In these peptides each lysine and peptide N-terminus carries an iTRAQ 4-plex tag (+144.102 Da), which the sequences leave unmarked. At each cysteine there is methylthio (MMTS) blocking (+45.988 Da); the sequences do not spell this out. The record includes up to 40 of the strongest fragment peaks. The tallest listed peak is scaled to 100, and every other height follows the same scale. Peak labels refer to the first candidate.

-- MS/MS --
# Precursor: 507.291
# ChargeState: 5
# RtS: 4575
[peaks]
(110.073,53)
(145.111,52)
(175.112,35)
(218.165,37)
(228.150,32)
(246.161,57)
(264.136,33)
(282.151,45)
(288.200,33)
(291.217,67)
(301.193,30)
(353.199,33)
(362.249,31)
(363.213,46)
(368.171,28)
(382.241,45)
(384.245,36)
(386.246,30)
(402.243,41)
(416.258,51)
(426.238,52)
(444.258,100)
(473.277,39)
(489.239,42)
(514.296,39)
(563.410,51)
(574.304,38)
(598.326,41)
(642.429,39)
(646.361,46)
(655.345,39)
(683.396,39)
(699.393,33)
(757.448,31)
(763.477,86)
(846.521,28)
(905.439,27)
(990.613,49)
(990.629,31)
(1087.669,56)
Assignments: 218.165 -> a1, 246.161 -> b1, 291.217 -> y1, 416.258 -> a3, 444.258 -> b3, 563.410 -> y2, 598.326 -> b5, 763.477 -> y4, 990.613 -> y7, 1087.669 -> y8
Peptide: TPTPGTPPAPPSVTPGAVAEKK
Match probability: 0.90
Could also be: none
Modifications: only the fixed ones; Monoisotopic mass: 2531.4325 Da; Share of listed intensity explained: 34%; Bond coverage: 8 of 21; Protein: Dihydrolipoamide acetyltransferase component of pyruvate dehydrogenase complex (DN052_00385, A0A2W1KQM0); Position in protein: 93-114; Taxon: Acidithiobacillus ferrooxidans; Measured neutral mass: 2531.419 Da; Order not fixed by the main ion series: P2-T3, P4-G5, T6-T14, G16-V18, A19-E20

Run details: The sample derives from Acidithiobacillus ferrooxidans ATCC 53993. The sample: strain: ATCC 53993; material: cells; itraq mix: control (114), adapted to 100 mM CdSO4 (115), 60 min shock in 75 mM CdSO4 (116). Proteins were subjected to digestion with trypsin. The measurements were made on TripleTOF 5600.